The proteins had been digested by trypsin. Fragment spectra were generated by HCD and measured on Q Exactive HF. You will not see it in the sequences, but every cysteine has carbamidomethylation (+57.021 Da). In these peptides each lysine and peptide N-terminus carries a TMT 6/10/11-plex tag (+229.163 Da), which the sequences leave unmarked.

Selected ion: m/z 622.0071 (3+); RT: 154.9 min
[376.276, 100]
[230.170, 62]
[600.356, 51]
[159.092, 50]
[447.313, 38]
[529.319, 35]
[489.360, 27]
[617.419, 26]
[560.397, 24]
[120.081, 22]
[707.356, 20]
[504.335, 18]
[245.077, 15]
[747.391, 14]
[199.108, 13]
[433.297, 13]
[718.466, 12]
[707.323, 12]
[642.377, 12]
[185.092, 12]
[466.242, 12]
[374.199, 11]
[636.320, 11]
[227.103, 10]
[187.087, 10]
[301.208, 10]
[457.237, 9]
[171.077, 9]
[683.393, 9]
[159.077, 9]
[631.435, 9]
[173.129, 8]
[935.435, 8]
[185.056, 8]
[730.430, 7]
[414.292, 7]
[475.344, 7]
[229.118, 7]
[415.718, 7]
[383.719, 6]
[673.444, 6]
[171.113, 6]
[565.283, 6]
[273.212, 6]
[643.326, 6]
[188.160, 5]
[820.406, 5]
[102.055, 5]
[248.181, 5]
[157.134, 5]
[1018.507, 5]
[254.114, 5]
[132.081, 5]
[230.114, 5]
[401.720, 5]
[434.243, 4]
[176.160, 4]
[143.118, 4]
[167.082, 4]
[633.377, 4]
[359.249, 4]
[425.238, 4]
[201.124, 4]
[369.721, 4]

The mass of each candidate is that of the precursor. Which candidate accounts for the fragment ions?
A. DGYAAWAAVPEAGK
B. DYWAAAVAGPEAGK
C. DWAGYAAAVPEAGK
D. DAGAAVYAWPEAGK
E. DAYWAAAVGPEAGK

A, peptide DGYAAWAAVPEAGK. Count the b and y ions that match: 8 for A, 5 for B, 5 for C, 5 for D and 5 for E.

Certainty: very strong
Annotated peaks:
376.28  y1
230.17  whole tag
159.09  W immonium
707.36  b5
504.34  y3
433.30  y2
636.32  b4
730.43  y5
565.28  b3
102.06  E immonium
633.38  y4
359.25  y1-NH3
Probable co-eluting peptide: M[+15.9949]NTDLDEAVALAK/3 at m/z 622.34, with y2 447.31, y3 560.40, y4 631.44, b4 707.32, b5 820.41, b6 935.44